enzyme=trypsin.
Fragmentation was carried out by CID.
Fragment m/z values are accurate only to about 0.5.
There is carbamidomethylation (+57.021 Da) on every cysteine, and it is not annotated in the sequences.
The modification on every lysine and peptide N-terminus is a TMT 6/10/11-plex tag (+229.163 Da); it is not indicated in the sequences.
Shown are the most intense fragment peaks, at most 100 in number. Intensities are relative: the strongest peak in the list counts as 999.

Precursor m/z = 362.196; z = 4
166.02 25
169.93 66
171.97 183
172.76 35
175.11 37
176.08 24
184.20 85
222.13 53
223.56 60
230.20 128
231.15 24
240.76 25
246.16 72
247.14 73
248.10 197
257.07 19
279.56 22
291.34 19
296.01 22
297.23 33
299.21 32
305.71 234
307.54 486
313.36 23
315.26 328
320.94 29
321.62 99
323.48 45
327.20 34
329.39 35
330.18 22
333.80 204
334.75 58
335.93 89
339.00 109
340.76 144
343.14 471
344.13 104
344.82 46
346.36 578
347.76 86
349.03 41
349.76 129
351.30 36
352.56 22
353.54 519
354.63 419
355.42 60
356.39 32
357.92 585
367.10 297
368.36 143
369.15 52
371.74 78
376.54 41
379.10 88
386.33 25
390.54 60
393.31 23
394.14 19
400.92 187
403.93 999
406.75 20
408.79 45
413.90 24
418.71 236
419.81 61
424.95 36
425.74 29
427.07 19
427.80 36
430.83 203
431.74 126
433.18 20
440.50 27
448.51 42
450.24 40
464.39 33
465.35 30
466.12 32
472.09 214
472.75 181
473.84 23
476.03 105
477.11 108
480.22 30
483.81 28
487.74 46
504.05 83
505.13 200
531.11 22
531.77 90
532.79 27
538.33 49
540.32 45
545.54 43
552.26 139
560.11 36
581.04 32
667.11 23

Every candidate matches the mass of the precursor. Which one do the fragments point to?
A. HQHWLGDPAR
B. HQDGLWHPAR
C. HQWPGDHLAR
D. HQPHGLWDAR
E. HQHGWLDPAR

B

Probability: 99%
What each peak is: 357.92 -> p-H2O⁴⁺, 343.14 -> y(3), 367.10 -> b(1), 418.71 -> y(7)²⁺, 305.71 -> b(3)²⁺, 333.80 -> y(5)²⁺, 248.10 -> b(2)²⁺, 552.26 -> b(7)²⁺, 184.20 -> b(1)²⁺, 246.16 -> y(2), 175.11 -> y(1), 480.22 -> y(4)